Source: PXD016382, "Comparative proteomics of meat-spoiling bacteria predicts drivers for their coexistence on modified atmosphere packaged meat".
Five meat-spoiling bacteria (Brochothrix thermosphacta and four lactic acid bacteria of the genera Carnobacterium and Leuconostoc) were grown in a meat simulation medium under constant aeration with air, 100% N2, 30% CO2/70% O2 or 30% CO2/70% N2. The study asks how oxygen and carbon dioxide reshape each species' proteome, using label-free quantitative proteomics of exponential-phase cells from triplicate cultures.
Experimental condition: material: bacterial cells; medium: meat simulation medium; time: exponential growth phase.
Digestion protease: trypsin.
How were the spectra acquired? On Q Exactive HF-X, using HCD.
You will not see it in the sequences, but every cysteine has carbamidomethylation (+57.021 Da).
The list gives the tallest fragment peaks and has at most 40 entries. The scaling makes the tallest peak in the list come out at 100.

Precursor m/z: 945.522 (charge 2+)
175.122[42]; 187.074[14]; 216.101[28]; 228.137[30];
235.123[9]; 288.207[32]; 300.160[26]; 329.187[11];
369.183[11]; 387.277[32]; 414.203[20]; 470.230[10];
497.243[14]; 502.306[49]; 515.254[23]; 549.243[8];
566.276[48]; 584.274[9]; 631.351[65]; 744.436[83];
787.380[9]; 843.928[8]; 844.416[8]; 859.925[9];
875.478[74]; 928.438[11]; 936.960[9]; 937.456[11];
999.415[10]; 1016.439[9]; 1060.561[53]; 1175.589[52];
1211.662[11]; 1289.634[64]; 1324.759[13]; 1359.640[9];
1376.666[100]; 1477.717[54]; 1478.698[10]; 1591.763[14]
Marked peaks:
- y2-NH3, 187.074
- y5-NH3, 549.243
- y5, 566.276
- b11, 1211.662
- b12, 1324.759
Proposed sequence: AGIEKEELDLLIPHQAN
Chance of being right: 30%
Other possibilities: DIFSM[Oxidation]GARPIALLNSLR [10%]
Measured neutral mass: 1889.029 Da